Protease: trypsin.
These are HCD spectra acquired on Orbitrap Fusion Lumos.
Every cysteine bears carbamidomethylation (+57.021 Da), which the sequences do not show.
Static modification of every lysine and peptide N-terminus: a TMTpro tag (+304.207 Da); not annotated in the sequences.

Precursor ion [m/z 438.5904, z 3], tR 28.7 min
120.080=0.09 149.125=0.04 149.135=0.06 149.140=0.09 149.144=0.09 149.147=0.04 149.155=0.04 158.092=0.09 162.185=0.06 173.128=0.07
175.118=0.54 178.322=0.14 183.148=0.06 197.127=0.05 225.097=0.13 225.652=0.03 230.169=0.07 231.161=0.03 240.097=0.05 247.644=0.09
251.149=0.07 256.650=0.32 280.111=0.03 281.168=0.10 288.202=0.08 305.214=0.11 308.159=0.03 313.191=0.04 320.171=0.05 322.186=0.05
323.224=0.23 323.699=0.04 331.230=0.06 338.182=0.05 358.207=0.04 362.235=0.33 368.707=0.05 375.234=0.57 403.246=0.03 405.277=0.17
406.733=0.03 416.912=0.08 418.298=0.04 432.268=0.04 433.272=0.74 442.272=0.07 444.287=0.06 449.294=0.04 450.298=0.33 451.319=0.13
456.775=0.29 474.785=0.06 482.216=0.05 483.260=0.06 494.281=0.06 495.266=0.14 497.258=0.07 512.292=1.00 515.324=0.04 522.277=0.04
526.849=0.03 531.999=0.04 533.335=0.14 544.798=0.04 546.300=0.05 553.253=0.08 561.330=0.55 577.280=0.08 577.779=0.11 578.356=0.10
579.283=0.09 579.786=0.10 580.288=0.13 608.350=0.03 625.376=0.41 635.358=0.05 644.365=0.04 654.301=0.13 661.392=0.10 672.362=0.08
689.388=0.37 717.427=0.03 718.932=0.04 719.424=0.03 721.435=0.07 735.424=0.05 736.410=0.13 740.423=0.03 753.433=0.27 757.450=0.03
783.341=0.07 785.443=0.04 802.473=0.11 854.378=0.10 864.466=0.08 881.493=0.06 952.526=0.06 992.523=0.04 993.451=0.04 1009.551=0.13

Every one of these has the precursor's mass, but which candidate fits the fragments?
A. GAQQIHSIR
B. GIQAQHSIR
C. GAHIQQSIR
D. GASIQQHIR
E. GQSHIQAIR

Candidate A.

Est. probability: 99%
Explained peaks: 175.118 y1; 288.202 y2; 375.234 y3; 512.292 y4; 256.650 y4(2+); 625.376 y5; 313.191 y5(2+); 753.433 y6; 881.493 y7; 952.526 y8; 362.235 b1; 433.272 b2; 561.330 b3; 689.388 b4; 802.473 b5; 158.092 y1-NH3; 358.207 y3-NH3; 494.281 y4-H2O; 495.266 y4-NH3; 247.644 y4-H2O(2+); 608.350 y5-NH3; 735.424 y6-H2O; 736.410 y6-NH3; 368.707 y6-NH3(2+); 864.466 y7-NH3; 672.362 b4-NH3; 785.443 b5-NH3; 405.277 a2; 533.335 a3; 661.392 a4; 225.097 int HS; 251.149 int IH; 320.171 int IHS-H2O; 338.182 int IHS; 305.214 whole tag